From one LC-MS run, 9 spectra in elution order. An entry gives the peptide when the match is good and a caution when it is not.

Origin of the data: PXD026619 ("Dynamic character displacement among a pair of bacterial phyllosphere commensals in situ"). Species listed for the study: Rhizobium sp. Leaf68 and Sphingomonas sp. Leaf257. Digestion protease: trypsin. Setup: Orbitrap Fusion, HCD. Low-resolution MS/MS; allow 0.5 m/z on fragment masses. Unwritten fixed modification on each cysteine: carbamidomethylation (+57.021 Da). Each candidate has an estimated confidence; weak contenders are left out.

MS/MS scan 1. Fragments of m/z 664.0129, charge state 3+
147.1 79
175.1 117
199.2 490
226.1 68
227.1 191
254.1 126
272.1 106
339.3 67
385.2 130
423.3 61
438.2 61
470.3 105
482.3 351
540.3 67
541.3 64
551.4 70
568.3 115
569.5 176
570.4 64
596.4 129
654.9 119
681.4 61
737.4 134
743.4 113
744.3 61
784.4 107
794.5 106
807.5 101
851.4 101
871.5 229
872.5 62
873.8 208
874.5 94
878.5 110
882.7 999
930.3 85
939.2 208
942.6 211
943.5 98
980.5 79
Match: IISRVPQTDEQGN[+0.9840]QYLK
Match probability: 0.65
Lower-ranked matches: IISRVPQTDEQ[+0.9840]GNQYLK (prob. 0.25); IISRVPQTDEQGNQ[+0.9840]YLK (prob. 0.10)
Too few site-determining ions to place the modification firmly.
Labelled peaks for the leading candidate: y1 147.1 | a2 199.2 | b2 227.1 | y3 423.3 | b4 470.3 | b5 569.5 | b14(2+) 784.4 | b7 794.5 | y7 851.4 | b8-NH3 878.5 | y15(2+) 882.7 | y16(2+) 939.2 | y8 980.5

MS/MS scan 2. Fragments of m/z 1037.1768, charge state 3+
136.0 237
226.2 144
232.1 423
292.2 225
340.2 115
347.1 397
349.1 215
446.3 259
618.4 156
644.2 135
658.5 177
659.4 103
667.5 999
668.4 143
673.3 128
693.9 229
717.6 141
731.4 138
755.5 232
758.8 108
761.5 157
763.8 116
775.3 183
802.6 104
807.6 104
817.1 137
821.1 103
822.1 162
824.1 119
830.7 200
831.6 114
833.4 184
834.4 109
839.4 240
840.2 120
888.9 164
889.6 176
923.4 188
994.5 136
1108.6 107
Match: YANITNRPGANDVYQVPQNASYNIVN[+0.9840]GR
Match probability: 0.99
Lower-ranked matches: none in contention
Chemical formula: C134H205N41O45
Order not fixed by the main ion series: Y1-N3, I4-R7, P8-D12, P17-Q18, S21-Y22, N23-I24, G27-R28
Labelled peaks: Imm-Y 136.0 | y2 232.1 | y3 347.1 | b3 349.1 | y4 446.3 | b12(2+) 644.2 | y12(2+) 667.5 | y6 673.3 | b13(2+) 693.9 | b14(2+) 775.3 | b7 833.4 | b7+i 834.4 | b15(2+) 839.4 | b16(2+) 888.9 | y8 923.4 | y9 994.5 | y10 1108.6

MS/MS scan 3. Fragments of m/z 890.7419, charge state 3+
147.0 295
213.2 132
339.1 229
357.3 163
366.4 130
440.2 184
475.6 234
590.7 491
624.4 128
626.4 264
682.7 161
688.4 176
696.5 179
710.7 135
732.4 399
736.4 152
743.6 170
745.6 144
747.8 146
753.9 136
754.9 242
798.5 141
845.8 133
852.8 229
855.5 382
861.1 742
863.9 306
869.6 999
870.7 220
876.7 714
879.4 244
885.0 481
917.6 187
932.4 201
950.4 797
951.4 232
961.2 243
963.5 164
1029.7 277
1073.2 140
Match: [+43.0058]-AYM[+15.9949]TSHSIPDGSIATEAFGEQRDK
Match probability: 0.55
Lower-ranked matches: none in contention
Labelled peaks: y1 147.0 | b3(2+) 213.2 | y7(2+) 440.2 | b8(2+) or y8(2+) 475.6 | y10(2+) 590.7 | y11(2+) 626.4 | y12(2+) 682.7 | b13(2+) 710.7 | y6 732.4 | y14(2+) 754.9 | y22(3+) 798.5 | y16(2+) or b16(2+) 861.1 | y7 879.4 | prec-H2O(3+) 885.0 | y17(2+) 917.6 | b8-H2O or y8-H2O 932.4 | y8 950.4 | y8+i 951.4 | y18(2+) or b18-H2O(2+) 961.2 | y19(2+) 1029.7 | y20(2+) 1073.2

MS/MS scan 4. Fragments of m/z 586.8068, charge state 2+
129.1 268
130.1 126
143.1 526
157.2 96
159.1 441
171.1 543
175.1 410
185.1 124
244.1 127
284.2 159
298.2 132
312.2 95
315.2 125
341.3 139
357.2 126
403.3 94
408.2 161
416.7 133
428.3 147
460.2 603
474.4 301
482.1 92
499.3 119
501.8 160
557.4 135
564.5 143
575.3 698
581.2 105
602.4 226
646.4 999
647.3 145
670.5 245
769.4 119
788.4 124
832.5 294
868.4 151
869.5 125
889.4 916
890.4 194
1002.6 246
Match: AVIGWAN[+0.9840]GLDR
Match probability: 0.99
Lower-ranked matches: none in contention
Chemical formula: C52H81N15O16
Order not fixed by the main ion series: A1-V2, L9-D10
Labelled peaks: a2 143.1 | y1-H2O 157.2 | Imm-W 159.1 | b2 171.1 | y1 175.1 | b3 284.2 | b4 341.3 | y3 403.3 | y7(2+) 416.7 | y4 460.2 | y9(2+) 501.8 | y5 575.3 | y6 646.4 | y6+i 647.3 | y7 832.5 | y8 889.4 | y8+i 890.4 | y9 1002.6

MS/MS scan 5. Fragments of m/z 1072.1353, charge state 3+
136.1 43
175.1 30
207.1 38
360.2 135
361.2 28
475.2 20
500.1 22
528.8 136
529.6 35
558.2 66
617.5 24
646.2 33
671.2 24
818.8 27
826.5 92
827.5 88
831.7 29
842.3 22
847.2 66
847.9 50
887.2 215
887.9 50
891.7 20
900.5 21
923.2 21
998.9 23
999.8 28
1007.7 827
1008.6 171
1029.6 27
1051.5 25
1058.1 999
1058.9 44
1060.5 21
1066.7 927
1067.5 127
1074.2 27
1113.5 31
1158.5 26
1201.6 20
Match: [+43.0058]-YAYDYNRPDPAYGGYYADRYYVDNAR
Match probability: 0.35
Lower-ranked matches: none in contention
Labelled peaks: Imm-Y 136.1 | y1 175.1 | b1 207.1 | y3 360.2 | y3+i 361.2 | y4 475.2 | y8(2+) 528.8 | y22(3+) 887.2 | y7 900.5 | y17(2+) 1007.7 | y19(2+) 1113.5 | b9 1201.6

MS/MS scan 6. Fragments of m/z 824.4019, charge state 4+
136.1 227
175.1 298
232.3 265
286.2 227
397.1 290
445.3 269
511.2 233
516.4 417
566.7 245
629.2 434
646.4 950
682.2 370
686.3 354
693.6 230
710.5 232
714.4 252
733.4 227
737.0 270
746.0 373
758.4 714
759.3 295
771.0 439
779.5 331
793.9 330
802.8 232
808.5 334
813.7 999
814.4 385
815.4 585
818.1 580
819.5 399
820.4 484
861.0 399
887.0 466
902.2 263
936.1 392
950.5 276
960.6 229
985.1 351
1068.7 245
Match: KAGM[+15.9949]EPSDIDYINAHGTSTMADTIELAAAKR with an M+1 precursor
Match probability: 0.85
Lower-ranked matches: none in contention
Chemical formula: C138H225N39O50S2
Order not fixed by the main ion series: K1-A14, H15-M20, A21-T23, A28-K30
Labelled peaks: Imm-Y 136.1 | y1 175.1 | y2-NH3 286.2 | y4 445.3 | y5 516.4 | y6 629.2 | y7 758.4 | y7+i 759.3 | b23(3+) 808.5 | b8-H2O 814.4 | y17(2+) 887.0 | b27(3+) 950.5 | b20(2+) 1068.7

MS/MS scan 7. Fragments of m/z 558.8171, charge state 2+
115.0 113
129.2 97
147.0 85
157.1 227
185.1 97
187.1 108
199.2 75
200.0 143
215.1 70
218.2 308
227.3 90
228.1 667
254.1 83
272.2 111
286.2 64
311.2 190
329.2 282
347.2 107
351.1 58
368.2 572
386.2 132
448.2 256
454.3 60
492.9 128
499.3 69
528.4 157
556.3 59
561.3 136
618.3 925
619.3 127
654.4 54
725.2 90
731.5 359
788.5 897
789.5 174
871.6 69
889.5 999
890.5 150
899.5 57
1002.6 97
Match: [+43.0058]-AITGLGLTEAK
Match probability: 0.90
Lower-ranked matches: none in contention
Chemical formula: C48H85N13O17
Order not fixed by the main ion series: none
Labelled peaks: b1 115.0 | y1-H2O 129.2 | y1 147.0 | a2 or y2-H2O 200.0 | y2 218.2 | b2 228.1 | y5-H2O(2+) 272.2 | b3-H2O 311.2 | b3 329.2 | y3 347.2 | b4-H2O 368.2 | b4 386.2 | y4 448.2 | y10-H2O(2+) 492.9 | b5 499.3 | b6 556.3 | y5 561.3 | y6 618.3 | y6+i 619.3 | y7 731.5 | y8 788.5 | y8+i 789.5 | y9 889.5 | y9+i 890.5 | b9 899.5 | y10 1002.6

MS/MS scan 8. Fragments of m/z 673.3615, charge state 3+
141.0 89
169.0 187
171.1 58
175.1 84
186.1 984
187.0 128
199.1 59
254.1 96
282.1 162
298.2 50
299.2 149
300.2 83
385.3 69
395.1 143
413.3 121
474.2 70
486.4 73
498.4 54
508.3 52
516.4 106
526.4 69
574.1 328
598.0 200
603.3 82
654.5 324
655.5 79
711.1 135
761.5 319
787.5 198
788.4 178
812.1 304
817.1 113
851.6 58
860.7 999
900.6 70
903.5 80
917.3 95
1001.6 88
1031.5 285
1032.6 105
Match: ANLPTTILYGADGKE[+14.0157]VWR
Match probability: 0.60
Lower-ranked matches: ANLPTTILYGADGKEVWR[+14.0157] (prob. 0.05)
Too few site-determining ions to place the modification firmly.
Labelled peaks for the leading candidate: b2-NH3 169.0 | y1 175.1 | b2 186.1 | b3-NH3 282.1 | b3 299.2 | y12(3+) 474.2 | y9(2+) 516.4 | y15(3+) 574.1 | y10(2+) 598.0 | y4 603.3 | y11(2+) 654.5 | y12(2+) 711.1 | y13(2+) 761.5 | y6 788.4 | y14(2+) 812.1 | y15-H2O(2+) 851.6 | y15(2+) 860.7 | y7 903.5 | y16(2+) 917.3 | y9 1031.5 | y9+i 1032.6

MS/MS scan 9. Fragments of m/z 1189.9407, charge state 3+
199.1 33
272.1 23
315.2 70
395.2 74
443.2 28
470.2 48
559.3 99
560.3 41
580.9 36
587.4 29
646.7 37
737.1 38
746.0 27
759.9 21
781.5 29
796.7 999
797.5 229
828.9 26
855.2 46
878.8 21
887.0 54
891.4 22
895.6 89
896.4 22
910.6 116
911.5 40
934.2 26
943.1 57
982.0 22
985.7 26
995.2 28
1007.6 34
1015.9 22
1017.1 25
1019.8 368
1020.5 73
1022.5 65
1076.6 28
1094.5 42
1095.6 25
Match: not identified